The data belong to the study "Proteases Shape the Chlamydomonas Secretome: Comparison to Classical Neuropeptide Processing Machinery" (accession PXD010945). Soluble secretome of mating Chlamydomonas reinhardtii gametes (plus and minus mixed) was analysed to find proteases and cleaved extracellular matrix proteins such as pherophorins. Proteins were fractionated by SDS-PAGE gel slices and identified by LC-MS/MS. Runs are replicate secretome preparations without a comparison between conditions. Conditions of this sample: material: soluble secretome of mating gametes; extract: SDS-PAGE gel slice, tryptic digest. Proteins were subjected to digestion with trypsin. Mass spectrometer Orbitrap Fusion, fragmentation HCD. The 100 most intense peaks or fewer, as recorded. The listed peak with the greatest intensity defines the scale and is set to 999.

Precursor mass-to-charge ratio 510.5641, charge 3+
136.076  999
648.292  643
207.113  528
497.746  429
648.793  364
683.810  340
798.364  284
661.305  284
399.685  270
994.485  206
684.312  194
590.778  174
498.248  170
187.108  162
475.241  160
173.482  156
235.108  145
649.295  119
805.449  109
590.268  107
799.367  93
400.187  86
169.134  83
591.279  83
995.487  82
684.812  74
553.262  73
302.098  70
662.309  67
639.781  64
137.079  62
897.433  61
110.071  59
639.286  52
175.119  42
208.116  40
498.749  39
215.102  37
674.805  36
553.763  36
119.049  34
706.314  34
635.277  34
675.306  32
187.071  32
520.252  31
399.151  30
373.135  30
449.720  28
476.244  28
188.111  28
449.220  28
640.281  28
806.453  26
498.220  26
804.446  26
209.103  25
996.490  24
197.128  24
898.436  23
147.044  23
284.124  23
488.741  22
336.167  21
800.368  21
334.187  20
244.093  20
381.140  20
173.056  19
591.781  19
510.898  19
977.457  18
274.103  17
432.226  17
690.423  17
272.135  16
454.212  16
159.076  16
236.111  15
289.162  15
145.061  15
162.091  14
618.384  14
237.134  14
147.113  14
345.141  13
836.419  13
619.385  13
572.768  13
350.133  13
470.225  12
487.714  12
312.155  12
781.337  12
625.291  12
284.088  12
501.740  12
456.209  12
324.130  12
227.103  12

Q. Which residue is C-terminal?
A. R, that is, arginine.

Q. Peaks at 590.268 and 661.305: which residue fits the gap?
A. Difference 71.037, in line with alanine (A) (residue mass 71.037).

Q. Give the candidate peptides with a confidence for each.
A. YAN[Deamidated]GEPVHADWNR (secure)

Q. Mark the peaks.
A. 136.076 imm(Y), 648.292 y11^2, 207.113 a2, 497.746 y8^2, 648.793 y11^2 iso1, 683.810 y12^2, 798.364 y6, 661.305 y5, 399.685 y6^2, 994.485 y8, 684.312 y12^2 iso1, 590.778 y10^2, 498.248 y8^2 iso1, 475.241 y3, 235.108 b2, 649.295 y11^2 iso2, 590.268 y4, 799.367 y6 iso1, 400.187 y6^2 iso1, 169.134 int PV-CO, 591.279 y10^2 iso1, 995.487 y8 iso1, 684.812 y12^2 iso2, 553.262 y9-H2O^2, 302.098 int N[Deamidated]GE, 662.309 y5 iso1, 639.781 y11-NH3^2, 137.079 imm(Y) iso1, 897.433 y7, 110.071 imm(H), 639.286 y11-H2O^2, 175.119 y1, 208.116 a2 iso1, 498.749 y8^2 iso2, 674.805 y12-H2O^2, 553.763 y9-H2O^2 iso1, 675.306 y12-H2O^2 iso1, 187.071 int AN[Deamidated], 520.252 int PVHAD, 399.151 int N[Deamidated]GEP, 373.135 int AN[Deamidated]GE, 449.720 y7^2 iso1, 476.244 y3 iso1, 449.220 y7^2, 640.281 y11-NH3^2 iso1, 209.103 int HA, 996.490 y8 iso2, 197.128 int PV, 898.436 y7 iso1, 284.124 int GEP, 488.741 y8-H2O^2, 800.368 y6 iso2, 334.187 int PVH, 244.093 int AN[Deamidated]G, 173.056 int N[Deamidated]G, 591.781 y10^2 iso2, 977.457 y8-NH3, 272.135 y2-NH3, 159.076 int AN[Deamidated]-CO, 236.111 b2 iso1, 289.162 y2, 145.061 int N[Deamidated]G-CO, 237.134 int VH, 350.133 b3, 781.337 y6-NH3, 284.088 int N[Deamidated]GE-H2O, 456.209 y12^3, 324.130 int HAD, 227.103 int EP